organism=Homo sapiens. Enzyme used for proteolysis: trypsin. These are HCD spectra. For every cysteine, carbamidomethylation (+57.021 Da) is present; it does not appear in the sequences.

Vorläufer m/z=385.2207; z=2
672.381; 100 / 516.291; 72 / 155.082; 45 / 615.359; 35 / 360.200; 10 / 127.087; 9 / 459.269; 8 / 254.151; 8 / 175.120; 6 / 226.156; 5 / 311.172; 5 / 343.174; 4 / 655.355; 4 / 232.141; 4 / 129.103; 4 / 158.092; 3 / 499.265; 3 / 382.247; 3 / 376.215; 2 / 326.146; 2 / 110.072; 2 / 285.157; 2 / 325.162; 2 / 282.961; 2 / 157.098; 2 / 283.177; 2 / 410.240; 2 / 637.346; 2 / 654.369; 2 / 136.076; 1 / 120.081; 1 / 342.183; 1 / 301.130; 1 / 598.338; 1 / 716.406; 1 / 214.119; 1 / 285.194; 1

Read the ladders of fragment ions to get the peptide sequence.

Precursor m/z = 385.2207, charge = 2+, neutral mass = 768.427 Da.

y ions, from the C-terminus, starting at water plus a proton (19.018):
y1 175.120: +156.102 = R
y2 232.141: +57.021 = G
y3 360.200: +128.059 = Q
y4 459.269: +99.069 = V
y5 516.291: +57.022 = G
y6 615.359: +99.068 = V
y7 672.381: +57.022 = G
From the end of the y ladder to the whole peptide (MH+): 97.05 = P

b ions in order from the N-terminus, measured from a proton (1.007):
b2 155.082: +154.075 = maybe G + P; order not shown
b3 254.151: +99.069 = V
b4 311.172: +57.021 = G
b5 410.240: +99.068 = V
Remainder from the last b ion to MH+ minus water: 341.18 = a gap, not read here

Sequence matched: PGVGVQGR (theoretical mass 768.424 Da).

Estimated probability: 0.99
Labelled peaks:
a2 127.09
GV-28 internal 129.10
b2 155.08
GV internal 157.10
y1-17 158.09
y1 175.12
GVG internal 214.12
a3 226.16
y2 232.14
b3 254.15
a4 283.18
GVQ internal 285.16
b4 311.17
y3-17 343.17
y3 360.20
precursor-18(2+) 376.22
a5 382.25
b5 410.24
y4 459.27
y5-17 499.27
y5 516.29
y6-17 598.34
y6 615.36
y7-17 655.36
y7 672.38